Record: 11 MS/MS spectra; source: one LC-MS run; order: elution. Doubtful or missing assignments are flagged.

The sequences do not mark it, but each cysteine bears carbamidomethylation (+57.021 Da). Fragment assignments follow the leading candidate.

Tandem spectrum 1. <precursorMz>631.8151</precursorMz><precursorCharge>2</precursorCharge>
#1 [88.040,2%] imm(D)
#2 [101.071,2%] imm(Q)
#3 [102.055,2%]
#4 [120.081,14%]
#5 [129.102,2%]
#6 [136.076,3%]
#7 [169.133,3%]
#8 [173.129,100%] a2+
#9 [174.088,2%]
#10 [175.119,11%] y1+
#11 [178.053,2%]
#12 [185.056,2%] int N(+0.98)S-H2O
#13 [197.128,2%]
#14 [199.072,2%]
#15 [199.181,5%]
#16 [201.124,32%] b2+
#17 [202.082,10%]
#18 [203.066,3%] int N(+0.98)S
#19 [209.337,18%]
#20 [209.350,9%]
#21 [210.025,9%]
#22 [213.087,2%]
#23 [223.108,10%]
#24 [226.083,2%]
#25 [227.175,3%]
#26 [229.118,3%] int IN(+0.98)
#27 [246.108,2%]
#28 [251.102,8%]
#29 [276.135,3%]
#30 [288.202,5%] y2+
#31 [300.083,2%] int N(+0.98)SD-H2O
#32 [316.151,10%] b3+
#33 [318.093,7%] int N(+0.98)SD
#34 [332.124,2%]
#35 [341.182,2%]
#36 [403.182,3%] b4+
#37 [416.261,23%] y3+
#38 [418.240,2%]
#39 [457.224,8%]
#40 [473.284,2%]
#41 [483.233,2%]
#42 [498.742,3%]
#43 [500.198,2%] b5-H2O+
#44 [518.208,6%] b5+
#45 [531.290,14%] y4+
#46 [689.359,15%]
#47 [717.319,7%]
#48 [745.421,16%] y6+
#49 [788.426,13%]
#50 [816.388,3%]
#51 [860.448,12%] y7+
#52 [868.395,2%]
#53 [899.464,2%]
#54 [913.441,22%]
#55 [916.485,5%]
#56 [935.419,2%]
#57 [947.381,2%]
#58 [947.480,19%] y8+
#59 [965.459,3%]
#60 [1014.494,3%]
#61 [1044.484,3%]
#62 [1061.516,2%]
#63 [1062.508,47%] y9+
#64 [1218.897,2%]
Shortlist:
1. SIN(+0.98)SDITN(+0.98)QIR - 98%
Molecular formula: C51H87N15O22
Precursor error: +0.5 ppm
Neutral mass: 1261.616 Da
Stretches of unproven order: S1-I2, I6-T7

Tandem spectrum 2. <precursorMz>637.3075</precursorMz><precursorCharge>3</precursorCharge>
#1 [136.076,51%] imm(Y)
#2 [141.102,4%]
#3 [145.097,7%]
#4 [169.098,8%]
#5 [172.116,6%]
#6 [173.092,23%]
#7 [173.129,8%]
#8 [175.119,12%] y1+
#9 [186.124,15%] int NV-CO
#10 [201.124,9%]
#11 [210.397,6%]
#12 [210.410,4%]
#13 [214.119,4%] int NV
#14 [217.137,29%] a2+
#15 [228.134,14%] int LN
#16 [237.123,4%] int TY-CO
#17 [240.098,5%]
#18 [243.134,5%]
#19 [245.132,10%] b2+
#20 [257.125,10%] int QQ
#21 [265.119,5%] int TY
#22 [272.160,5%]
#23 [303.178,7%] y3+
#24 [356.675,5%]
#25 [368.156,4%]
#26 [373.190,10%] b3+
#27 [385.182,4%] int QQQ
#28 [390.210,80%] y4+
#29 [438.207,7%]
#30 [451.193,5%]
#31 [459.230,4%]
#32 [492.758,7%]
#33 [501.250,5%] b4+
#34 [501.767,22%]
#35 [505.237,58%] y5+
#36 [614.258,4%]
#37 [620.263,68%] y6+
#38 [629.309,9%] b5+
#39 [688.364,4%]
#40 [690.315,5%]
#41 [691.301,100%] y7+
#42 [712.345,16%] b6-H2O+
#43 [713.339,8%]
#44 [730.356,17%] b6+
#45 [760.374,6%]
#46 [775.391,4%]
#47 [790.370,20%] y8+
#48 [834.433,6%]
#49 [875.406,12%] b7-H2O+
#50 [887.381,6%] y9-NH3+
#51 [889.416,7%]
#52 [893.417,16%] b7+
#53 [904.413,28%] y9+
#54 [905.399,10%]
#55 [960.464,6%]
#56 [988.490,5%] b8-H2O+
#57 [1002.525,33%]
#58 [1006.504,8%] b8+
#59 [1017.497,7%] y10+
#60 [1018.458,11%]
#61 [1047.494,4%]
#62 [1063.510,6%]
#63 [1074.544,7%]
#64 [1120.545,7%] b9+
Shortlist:
1. MIQQQTYLNVADN(+0.98)SGAR - 99%
Molecular formula: C79H128N24O29S
Precursor error: +0.4 ppm
Neutral mass: 1908.901 Da
Stretches of unproven order: M1-I2, G15-A16

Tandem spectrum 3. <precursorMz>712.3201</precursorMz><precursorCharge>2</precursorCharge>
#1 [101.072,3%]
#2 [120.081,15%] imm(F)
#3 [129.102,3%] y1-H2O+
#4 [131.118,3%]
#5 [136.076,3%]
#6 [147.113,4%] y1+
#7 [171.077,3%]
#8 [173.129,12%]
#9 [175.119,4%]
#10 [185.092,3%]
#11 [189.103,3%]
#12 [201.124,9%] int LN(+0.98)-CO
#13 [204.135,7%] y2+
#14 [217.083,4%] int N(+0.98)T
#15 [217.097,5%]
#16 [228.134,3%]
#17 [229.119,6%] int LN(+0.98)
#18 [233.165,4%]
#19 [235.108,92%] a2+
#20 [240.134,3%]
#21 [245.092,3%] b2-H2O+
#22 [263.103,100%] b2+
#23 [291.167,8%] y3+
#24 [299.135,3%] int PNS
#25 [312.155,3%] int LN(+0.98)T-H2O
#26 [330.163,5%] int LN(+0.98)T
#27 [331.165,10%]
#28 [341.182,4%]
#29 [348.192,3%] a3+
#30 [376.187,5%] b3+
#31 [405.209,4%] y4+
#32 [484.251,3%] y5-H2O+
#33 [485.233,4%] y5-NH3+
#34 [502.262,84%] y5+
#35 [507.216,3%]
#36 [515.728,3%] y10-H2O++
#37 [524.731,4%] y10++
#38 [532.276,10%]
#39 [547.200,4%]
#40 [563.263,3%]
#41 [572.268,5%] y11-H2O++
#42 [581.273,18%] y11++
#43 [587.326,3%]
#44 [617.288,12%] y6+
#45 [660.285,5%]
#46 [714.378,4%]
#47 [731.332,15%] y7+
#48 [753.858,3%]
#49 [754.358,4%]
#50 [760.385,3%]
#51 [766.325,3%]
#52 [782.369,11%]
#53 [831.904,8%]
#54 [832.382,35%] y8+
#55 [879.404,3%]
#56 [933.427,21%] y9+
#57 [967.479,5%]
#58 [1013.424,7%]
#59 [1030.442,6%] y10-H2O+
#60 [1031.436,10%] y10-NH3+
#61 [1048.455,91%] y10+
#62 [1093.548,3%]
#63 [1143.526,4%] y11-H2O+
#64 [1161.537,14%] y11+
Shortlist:
1. N(+0.98)FLN(+0.98)TTNDPNSGK - 98%
Molecular formula: C59H90N16O25
Precursor error: -0.5 ppm
Neutral mass: 1422.626 Da
Stretches of unproven order: N1-F2

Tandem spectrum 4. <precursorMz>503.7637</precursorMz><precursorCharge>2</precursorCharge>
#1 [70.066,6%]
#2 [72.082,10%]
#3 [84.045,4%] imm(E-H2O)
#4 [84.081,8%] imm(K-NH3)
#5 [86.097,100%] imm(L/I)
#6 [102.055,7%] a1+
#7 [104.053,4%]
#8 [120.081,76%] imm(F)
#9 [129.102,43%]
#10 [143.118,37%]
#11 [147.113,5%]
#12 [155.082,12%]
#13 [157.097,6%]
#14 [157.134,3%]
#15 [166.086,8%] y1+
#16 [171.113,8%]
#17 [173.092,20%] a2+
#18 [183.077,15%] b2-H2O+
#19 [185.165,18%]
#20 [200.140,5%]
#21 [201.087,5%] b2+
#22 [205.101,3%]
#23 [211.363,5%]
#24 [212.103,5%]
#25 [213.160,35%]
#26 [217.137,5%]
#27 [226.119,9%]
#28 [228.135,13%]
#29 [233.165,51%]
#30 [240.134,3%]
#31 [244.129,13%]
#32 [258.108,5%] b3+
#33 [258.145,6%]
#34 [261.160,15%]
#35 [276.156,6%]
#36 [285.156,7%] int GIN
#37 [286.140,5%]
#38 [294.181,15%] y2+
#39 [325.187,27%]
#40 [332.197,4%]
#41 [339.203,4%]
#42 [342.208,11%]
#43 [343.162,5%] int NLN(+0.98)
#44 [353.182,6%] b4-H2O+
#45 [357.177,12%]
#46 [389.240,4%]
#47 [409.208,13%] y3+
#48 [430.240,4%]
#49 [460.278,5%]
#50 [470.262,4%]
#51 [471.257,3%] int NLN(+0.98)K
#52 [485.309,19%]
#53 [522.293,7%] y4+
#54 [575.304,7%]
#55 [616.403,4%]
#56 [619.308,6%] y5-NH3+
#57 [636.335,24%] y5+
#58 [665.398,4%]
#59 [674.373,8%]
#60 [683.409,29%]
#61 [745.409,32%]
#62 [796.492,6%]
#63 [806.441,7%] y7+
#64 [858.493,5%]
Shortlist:
1. EAGINLN(+0.98)KF - 99%
Molecular formula: C45H71N11O15
Precursor error: -0.3 ppm
Neutral mass: 1005.513 Da
Stretches of unproven order: E1-A2

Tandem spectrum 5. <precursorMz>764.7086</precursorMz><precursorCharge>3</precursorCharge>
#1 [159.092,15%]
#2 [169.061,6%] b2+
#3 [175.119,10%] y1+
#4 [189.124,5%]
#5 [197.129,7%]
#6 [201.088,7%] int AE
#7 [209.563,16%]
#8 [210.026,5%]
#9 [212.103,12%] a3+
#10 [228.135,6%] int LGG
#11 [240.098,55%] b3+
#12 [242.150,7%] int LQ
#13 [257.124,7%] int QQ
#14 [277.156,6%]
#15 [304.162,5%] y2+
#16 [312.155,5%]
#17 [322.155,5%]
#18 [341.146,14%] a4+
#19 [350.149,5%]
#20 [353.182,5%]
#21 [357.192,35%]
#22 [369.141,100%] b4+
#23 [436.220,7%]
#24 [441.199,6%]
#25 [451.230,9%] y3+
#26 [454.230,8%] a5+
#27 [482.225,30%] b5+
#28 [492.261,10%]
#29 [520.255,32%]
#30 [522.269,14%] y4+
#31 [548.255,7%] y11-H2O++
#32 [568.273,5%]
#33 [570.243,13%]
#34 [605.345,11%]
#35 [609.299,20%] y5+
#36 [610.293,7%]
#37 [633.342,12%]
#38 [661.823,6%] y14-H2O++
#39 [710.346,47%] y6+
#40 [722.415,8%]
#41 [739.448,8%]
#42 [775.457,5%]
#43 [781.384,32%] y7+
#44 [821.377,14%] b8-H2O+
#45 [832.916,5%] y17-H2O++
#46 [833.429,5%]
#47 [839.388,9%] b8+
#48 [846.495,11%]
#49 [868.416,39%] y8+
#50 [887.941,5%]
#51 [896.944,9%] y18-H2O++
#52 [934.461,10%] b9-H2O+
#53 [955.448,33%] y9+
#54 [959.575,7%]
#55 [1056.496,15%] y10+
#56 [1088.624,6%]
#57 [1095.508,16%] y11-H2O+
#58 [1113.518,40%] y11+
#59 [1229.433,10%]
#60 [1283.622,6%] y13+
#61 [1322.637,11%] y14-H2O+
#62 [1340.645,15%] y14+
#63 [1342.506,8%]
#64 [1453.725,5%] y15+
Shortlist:
1. AN(-17.03)AELQQTLGGLGTSSATSAFER - 70%
Neutral mass: 2291.104 Da

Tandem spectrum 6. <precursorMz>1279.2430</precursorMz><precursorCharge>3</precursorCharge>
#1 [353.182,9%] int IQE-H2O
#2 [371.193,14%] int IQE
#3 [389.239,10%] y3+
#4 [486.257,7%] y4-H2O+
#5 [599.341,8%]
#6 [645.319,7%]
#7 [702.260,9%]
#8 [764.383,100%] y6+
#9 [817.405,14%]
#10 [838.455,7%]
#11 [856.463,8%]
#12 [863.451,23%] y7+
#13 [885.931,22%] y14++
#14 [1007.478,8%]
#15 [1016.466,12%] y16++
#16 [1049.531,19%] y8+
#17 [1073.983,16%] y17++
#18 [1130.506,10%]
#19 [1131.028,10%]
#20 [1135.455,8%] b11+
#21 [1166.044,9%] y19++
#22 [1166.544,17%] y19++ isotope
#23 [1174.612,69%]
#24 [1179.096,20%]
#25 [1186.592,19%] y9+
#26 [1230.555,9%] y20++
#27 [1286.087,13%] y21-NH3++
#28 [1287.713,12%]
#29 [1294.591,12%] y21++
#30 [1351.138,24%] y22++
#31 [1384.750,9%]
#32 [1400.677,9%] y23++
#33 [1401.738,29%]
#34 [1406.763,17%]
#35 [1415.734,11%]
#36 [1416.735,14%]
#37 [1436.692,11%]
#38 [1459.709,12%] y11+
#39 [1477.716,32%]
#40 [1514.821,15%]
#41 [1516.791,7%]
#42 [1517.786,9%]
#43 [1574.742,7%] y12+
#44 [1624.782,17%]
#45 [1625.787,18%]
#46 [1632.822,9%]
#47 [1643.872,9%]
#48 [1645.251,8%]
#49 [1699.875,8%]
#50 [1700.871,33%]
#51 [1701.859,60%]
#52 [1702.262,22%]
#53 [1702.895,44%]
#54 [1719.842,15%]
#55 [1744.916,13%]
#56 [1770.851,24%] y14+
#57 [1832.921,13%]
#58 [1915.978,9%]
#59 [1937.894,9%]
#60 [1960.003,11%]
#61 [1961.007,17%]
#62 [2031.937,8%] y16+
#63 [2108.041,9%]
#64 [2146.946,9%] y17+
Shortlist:
1. AFSQN(+0.98)GDDEAVIQEAIDTCPVDCIHWVPYDELK - 95%
Molecular formula: C167H247N41O59S2
Precursor error: +1.1 ppm
Neutral mass: 3834.707 Da
Stretches of unproven order: A1-A10, A15-I16, T18-C19, P20-V21, C23-I24, P28-D30, E31-K33

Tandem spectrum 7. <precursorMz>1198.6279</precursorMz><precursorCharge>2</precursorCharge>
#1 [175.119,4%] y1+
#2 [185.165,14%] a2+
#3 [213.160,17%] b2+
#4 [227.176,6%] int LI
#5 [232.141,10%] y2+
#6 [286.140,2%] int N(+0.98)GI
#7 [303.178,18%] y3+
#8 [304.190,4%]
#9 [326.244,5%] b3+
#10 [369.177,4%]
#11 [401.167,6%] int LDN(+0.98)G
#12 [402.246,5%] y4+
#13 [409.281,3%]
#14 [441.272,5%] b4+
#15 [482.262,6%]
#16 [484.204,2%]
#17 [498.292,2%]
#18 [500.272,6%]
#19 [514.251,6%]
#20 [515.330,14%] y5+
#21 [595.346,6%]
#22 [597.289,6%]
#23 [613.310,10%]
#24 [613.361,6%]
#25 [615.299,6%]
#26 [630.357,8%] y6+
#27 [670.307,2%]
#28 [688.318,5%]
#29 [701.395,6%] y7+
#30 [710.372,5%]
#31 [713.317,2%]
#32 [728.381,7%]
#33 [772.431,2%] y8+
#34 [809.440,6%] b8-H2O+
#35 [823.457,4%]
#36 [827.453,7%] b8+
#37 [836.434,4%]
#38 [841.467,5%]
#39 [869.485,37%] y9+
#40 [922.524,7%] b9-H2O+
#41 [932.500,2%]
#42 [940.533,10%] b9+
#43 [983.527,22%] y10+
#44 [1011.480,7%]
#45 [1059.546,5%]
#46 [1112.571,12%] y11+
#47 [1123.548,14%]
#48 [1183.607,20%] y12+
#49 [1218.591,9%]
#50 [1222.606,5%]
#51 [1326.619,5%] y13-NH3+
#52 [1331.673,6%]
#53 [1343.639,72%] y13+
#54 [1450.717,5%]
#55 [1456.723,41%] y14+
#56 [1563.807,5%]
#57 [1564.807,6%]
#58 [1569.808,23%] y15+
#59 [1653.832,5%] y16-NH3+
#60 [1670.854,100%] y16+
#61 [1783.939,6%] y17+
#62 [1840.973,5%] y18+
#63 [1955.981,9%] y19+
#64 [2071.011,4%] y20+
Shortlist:
1. LVLDN(+0.98)GITLICAENPAADLVAGR - 98%
Molecular formula: C103H174N28O35S
Precursor error: -0.2 ppm
Neutral mass: 2395.241 Da
Stretches of unproven order: L1-V2

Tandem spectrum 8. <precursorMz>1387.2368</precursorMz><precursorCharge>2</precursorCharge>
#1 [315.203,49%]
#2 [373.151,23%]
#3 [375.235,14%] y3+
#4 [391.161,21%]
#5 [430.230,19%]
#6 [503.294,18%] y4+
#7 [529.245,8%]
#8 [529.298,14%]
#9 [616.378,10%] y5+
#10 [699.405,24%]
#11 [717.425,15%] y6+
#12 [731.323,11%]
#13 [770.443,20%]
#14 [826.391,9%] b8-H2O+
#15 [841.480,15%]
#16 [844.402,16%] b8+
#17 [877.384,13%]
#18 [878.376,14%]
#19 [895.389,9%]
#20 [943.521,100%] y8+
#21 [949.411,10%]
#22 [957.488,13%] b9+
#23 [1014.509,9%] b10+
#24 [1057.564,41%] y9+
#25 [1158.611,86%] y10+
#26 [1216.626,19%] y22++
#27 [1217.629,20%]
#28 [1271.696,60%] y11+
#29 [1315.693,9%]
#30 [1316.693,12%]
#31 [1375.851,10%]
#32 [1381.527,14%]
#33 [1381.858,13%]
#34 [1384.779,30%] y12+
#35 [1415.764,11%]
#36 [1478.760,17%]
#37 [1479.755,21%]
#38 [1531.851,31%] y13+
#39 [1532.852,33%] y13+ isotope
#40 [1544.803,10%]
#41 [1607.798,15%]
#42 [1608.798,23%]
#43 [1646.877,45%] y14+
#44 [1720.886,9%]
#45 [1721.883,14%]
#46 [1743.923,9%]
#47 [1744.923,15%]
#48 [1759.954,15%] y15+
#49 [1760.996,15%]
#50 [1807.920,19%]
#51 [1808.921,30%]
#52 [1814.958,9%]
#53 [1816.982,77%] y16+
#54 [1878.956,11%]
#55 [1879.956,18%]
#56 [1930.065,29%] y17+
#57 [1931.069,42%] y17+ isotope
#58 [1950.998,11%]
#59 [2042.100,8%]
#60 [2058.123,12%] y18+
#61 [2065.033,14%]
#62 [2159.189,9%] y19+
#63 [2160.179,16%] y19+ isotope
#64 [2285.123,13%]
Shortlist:
1. ILDN(+0.98)SATQLGLDFLITNPETLQTVR - 85%
Molecular formula: C122H201N31O42
Precursor error: +1.6 ppm
Neutral mass: 2772.459 Da
Stretches of unproven order: I1-D3, N4-A6, P18-E19, T23-R25

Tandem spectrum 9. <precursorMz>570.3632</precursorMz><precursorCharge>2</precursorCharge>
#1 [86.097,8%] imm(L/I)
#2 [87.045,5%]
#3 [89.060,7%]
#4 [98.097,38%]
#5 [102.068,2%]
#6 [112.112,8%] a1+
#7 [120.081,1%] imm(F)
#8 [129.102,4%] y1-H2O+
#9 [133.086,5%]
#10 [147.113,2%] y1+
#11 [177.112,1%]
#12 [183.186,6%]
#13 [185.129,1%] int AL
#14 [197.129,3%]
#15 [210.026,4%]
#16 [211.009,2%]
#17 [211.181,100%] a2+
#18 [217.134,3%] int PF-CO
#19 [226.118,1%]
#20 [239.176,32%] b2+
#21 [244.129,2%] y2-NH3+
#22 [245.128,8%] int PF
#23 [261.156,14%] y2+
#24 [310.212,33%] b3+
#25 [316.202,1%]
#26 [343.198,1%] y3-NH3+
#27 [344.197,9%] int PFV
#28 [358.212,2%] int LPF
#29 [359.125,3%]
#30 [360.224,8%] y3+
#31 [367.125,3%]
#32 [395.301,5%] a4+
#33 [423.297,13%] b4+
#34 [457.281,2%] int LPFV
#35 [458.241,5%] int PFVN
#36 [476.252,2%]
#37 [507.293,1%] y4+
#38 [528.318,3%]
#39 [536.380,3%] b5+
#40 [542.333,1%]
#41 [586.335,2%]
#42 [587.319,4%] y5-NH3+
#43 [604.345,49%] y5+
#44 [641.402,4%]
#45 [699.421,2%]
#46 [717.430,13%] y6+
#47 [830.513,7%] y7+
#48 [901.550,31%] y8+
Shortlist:
1. (+26.02)-LVALLPFVNK - 90%
Precursor error: +0.4 ppm
Neutral mass: 1138.712 Da
Stretches of unproven order: L1-V2

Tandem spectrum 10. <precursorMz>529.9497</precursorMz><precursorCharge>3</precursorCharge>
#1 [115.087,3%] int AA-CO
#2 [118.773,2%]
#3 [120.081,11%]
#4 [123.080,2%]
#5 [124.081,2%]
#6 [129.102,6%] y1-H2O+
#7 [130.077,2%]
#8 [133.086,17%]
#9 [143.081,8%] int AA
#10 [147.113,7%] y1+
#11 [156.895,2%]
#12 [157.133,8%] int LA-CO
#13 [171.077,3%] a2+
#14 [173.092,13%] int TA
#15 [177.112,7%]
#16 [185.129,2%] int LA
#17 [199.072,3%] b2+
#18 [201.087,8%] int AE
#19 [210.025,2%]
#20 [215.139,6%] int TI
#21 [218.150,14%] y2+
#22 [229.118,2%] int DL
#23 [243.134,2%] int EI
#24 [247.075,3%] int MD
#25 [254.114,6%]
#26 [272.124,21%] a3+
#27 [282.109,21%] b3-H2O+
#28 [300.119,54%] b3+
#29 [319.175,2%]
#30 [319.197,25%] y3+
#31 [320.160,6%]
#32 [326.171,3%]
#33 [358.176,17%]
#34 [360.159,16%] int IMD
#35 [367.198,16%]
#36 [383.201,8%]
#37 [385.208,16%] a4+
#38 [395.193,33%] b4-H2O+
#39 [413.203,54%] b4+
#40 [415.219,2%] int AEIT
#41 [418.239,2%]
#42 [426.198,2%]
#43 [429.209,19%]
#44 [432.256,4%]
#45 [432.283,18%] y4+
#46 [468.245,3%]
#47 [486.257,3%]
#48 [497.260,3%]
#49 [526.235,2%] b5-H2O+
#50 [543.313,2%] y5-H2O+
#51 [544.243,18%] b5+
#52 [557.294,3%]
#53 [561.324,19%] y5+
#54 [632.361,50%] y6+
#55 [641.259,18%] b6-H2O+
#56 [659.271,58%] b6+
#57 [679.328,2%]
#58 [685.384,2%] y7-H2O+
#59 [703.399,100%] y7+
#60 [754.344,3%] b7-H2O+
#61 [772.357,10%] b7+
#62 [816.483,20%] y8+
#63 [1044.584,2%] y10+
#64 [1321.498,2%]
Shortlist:
1. (+26.02)-DGTIMDLLAAEITAK - 90%
Precursor error: +3.0 ppm
Neutral mass: 1586.827 Da
Stretches of unproven order: D1-G2

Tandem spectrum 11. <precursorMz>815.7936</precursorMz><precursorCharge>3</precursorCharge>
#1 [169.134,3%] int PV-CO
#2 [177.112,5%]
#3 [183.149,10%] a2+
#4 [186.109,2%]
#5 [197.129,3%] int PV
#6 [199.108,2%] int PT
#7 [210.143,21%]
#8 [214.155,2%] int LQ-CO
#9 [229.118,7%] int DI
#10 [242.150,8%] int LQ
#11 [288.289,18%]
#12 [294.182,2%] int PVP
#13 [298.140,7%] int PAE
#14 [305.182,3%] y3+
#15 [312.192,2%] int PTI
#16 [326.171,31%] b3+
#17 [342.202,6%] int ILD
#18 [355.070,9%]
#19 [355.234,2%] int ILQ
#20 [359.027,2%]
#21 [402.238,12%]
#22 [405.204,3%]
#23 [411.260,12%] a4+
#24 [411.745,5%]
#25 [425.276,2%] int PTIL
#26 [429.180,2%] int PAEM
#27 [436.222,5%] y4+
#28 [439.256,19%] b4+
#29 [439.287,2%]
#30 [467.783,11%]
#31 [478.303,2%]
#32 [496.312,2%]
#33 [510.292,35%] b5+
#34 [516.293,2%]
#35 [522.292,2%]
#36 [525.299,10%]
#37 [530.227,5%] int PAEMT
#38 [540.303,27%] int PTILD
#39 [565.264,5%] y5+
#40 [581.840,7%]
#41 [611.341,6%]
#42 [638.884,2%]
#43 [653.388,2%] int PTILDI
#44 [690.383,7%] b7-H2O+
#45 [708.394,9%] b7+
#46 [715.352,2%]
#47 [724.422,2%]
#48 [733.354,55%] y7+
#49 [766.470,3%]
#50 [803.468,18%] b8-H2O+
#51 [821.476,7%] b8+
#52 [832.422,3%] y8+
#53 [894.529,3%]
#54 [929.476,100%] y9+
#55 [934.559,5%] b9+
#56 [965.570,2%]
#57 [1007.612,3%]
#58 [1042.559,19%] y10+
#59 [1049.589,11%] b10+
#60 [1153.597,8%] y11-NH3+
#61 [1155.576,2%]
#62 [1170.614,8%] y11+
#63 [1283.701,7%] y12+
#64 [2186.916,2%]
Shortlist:
1. (+26.02)-LADIAPTILDILQLPVPAEMTGK - 85%
Precursor error: -0.4 ppm
Neutral mass: 2444.359 Da
Stretches of unproven order: L1-D3, P6-T7, P17-A18, T21-K23

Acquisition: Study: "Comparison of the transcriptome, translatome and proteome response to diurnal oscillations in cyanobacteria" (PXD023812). Organism(s): Synechocystis sp. PCC 6803 substr. GT-I. The study asks why oscillating transcription under day-night cycles does not translate into oscillating protein levels in cyanobacteria. Synechocystis sp. PCC 6803 was grown in a turbidostat photobioreactor under an artificial sinusoidal day-night light regime and sampled at five diurnal time points in duplicate. The runs are the shotgun proteomics layer of a transcriptome, translatome and proteome comparison. Sample details: strain: PCC 6803 substrain GT-I; material: cells; medium: BG-11; setting: turbidostat photobioreactor, artificial day-night light regime, 7% CO2. Proteolytic enzyme: trypsin. How were the spectra acquired? On Q Exactive HF, using HCD.